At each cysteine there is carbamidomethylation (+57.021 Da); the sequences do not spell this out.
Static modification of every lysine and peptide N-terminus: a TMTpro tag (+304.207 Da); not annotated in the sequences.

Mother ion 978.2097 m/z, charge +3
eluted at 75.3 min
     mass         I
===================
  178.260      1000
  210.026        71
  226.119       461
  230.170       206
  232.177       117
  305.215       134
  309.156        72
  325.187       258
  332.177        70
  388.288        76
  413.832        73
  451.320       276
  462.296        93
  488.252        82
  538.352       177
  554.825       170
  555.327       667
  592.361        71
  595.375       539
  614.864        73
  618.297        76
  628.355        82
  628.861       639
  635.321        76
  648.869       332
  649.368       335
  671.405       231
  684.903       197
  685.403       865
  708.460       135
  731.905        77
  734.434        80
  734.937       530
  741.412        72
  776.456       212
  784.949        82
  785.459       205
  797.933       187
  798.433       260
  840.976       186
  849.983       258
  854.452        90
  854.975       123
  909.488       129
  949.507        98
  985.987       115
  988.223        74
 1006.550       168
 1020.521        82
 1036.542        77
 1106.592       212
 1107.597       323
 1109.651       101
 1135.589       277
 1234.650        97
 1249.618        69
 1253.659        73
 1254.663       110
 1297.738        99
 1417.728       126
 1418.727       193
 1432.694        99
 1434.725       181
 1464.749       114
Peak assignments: 451.320 -> y1 +K | 538.352 -> y2 +S | 595.375 -> y3 +G | 708.460 -> y4 +L | 1006.550 -> y8 | 1135.589 -> y9 +E | 1234.650 -> y10 +V | 1464.749 -> y12 +TE | 462.296 -> b3(2+) +EKG | 1109.651 -> b5 +AD | 555.327 -> b5(2+) | 628.861 -> b6(2+) +F | 685.403 -> b7(2+) +L | 734.937 -> b8(2+) +V | 785.459 -> b9(2+) +T | 849.983 -> b10(2+) +E | 776.456 -> b9-18(2+) | 840.976 -> b10-18(2+) | 305.215 -> cleaved tag
ID: EKGADFLVTEVEN[Ammonia-loss]GGSLGSK
Match confidence: moderate
Neutral mass: 2931.607 Da

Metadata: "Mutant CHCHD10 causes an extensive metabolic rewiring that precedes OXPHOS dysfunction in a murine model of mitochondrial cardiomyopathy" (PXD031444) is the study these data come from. Organism: Mus musculus. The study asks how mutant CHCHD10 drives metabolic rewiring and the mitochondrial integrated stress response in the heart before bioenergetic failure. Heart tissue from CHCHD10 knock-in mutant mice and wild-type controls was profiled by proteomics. Sample details: material: heart. The protein sample was treated with trypsin for digestion. MS2 spectra: HCD, acquired on Orbitrap Fusion Lumos.